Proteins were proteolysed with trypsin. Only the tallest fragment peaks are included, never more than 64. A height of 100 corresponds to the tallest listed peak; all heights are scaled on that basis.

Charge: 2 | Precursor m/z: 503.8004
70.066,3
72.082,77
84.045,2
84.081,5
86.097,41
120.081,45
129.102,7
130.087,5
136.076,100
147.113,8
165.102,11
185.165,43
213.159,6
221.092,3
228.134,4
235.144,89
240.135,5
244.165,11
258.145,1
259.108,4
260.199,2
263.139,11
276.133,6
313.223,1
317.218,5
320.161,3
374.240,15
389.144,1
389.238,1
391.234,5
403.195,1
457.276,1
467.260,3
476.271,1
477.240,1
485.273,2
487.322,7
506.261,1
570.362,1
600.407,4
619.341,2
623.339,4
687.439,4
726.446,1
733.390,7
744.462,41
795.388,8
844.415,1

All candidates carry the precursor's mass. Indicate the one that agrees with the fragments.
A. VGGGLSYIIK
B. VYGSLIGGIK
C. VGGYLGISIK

B fits best. Matching b and y ions: 2 for A, 11 for B and 2 for C.

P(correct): 99%
Marked peaks: 72.082 = imm(V), 84.081 = imm(K-NH3), 86.097 = imm(L/I), 129.102 = y1-H2O, 130.087 = y1-NH3, 136.076 = imm(Y), 147.113 = y1, 221.092 = YG internal, 228.134 = IGG internal, 235.144 = a2, 240.135 = GSL-H2O internal, 244.165 = y5^2, 258.145 = GSL internal, 260.199 = y2, 263.139 = b2, 317.218 = y3, 320.161 = b3, 374.240 = y4, 487.322 = y5, 600.407 = y6, 687.439 = y7, 726.446 = y8-H2O, 744.462 = y8
Looks chimeric with: FQNLDFPK (2+, m/z 504.76): 276.133 = b2, 391.234 = y3, 506.261 = y4, 619.341 = y5, 733.390 = y6